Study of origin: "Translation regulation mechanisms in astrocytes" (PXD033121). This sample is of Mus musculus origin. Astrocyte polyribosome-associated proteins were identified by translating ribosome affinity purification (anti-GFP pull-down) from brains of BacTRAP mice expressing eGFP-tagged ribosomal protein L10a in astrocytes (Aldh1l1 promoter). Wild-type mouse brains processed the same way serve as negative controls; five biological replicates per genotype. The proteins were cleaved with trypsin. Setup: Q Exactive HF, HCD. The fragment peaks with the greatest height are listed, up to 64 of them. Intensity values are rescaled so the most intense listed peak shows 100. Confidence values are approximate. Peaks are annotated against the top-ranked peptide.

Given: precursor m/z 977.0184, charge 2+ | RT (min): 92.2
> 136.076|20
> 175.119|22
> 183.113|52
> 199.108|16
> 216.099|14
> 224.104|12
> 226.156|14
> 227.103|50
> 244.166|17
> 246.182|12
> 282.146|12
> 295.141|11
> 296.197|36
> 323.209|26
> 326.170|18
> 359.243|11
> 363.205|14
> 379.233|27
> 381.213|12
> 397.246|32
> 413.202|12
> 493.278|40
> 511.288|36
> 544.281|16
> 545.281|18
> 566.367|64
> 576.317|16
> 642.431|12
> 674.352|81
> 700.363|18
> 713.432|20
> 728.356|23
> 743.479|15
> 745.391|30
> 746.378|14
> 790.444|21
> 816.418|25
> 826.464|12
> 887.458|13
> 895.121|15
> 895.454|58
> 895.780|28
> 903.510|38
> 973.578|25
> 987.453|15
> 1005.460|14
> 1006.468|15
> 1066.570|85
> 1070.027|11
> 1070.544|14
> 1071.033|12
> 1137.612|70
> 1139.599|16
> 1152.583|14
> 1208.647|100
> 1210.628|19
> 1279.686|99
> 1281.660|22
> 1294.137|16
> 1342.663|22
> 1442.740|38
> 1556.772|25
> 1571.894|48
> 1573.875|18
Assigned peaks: imm(Y) at 136.08; y1 at 175.12; b2 at 183.11; TN internal at 216.10; b3 at 296.20; y3 at 359.24; b4-H2O at 379.23; b4 at 397.25; b5-H2O at 493.28; b5 at 511.29; y6 at 642.43; b6 at 674.35; b7-NH3 at 728.36; y7 at 743.48; b7 at 745.39; b8 at 816.42; b9 at 887.46; y8 at 903.51; y9 at 1066.57; y10 at 1137.61; y11 at 1208.65; y12 at 1279.69; y13 at 1442.74
Sequence: (+26)-VGLTNYAAAYC(cam)TGLLLAR, high, 90%
Monoisotopic mass: 1952.0190 Da
Bonds covered: 13 of 17
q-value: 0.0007
Observed mass: 1952.022 Da
Order not shown by the fragments: V1-G2, G13-L15, L16-A17